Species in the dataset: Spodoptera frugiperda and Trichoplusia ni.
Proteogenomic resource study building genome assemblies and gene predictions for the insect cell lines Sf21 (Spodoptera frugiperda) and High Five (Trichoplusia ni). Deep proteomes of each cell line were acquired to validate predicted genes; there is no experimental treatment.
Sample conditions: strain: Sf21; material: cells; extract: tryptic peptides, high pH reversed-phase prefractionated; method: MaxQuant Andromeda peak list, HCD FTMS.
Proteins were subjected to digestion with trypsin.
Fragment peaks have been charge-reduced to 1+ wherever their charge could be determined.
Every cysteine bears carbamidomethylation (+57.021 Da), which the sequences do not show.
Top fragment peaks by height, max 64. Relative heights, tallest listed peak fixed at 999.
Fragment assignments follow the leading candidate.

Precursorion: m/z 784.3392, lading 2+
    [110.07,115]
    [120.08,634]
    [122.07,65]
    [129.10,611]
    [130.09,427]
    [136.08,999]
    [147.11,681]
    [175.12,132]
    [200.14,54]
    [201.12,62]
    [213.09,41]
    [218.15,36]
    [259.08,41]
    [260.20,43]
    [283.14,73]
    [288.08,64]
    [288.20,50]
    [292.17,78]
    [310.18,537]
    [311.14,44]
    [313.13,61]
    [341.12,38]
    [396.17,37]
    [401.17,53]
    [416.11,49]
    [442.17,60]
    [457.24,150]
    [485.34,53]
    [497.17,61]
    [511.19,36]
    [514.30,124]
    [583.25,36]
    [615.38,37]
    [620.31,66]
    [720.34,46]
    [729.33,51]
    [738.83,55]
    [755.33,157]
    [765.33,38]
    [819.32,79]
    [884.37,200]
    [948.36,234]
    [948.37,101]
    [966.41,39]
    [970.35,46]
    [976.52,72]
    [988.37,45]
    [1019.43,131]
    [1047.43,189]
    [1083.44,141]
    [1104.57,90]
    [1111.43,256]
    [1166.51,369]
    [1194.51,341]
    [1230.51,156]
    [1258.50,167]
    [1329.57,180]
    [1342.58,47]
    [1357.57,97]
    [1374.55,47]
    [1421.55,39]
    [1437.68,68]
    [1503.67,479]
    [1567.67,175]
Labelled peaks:
y1 +K: 147.11
y2 +Y: 310.18
y3 +F: 457.24
y4 +Y: 620.31
b8: 948.37
b9 +Y: 1111.43
b10 +F: 1258.50
b11 +Y: 1421.55
y1-H2O: 129.10
y1-NH3: 130.09
y2-H2O: 292.17
b2-CH4SO: 213.09
b2-H2O: 259.08
b7-CH4SO: 755.33
b7-H2O++: 401.17
b8-CH4SO: 884.37
b9-CH4SO: 1047.43
b10-CH4SO: 1194.51
b11-CH4SO: 1357.57
a9: 1083.44
a10: 1230.51
parent: 1567.67
YF-CO internal: 283.14
YF internal: 311.14
immonium F: 120.08
immonium Y: 136.08
Candidate: M[+15.9949]EAAREDEYFYK, high, 90%
Elemental formula: C69H98N16O24S
Monoisotopic mass: 1566.6661 Da
Explained intensity: 66%
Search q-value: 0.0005
Order not fixed by the main ion series: M1-E8